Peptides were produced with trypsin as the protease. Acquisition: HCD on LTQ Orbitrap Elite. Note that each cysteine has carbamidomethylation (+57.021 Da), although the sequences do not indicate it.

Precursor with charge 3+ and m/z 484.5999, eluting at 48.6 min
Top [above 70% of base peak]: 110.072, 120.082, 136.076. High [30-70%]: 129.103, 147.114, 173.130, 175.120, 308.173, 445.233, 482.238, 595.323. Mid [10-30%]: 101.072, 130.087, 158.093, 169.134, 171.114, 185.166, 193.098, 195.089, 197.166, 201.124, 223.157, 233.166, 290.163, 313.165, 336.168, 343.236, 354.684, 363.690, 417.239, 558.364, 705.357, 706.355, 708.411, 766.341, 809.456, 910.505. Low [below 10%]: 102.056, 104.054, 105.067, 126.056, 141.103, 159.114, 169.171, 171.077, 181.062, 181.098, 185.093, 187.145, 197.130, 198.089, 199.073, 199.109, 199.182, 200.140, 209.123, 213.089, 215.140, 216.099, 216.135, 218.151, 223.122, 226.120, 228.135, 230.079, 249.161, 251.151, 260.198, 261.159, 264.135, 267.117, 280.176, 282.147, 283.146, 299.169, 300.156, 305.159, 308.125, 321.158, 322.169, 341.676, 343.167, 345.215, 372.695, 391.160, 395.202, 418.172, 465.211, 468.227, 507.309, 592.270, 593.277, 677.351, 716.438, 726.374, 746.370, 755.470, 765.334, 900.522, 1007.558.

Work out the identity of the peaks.
* 175.120 = y1+ +R
* 395.202 = y3+ +GY
* 482.238 = y4+ +S
* 595.323 = y5+ +I
* 708.411 = y6+ +I
* 809.456 = y7+ +T
* 910.505 = y8+ +T
* 1007.558 = y9+ +P
* 195.089 = b2+ +HG
* 308.173 = b3+ +I
* 445.233 = b4+ +H
* 223.122 = b4++
* 322.169 = b6++ +PT
* 372.695 = b7++ +T
* 158.093 = y1-NH3+
* 321.158 = y2-NH3+
* 465.211 = y4-NH3+
* 290.163 = b3-H2O+
* 313.165 = b6-H2O++
* 726.374 = b7-H2O+
* 363.690 = b7-H2O++
* 280.176 = a3+
* 417.239 = a4+
* 171.114 = int GI
* 173.130 = int IS-CO
* 181.098 = int PT-H2O
* 187.145 = int TI-CO
* 197.130 = int TI-H2O
* 199.109 = int PT
* 201.124 = int IS
* 215.140 = int TI
* 223.157 = int IH-CO
* 251.151 = int IH
* 282.147 = int PTT-H2O
* 300.156 = int PTT
* 308.125 = int SGY
* 336.168 = int HPT
* 110.072 = immonium H
* 136.076 = immonium Y

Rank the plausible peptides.
HGIHPTTIISGYR - confident

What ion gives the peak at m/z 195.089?
The ion observed at m/z 195.089 is b2+. It represents the first 2 residues (HG), charge 1+.

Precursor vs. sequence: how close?
Against the calculated m/z of 484.5966, the error is +6.7 ppm.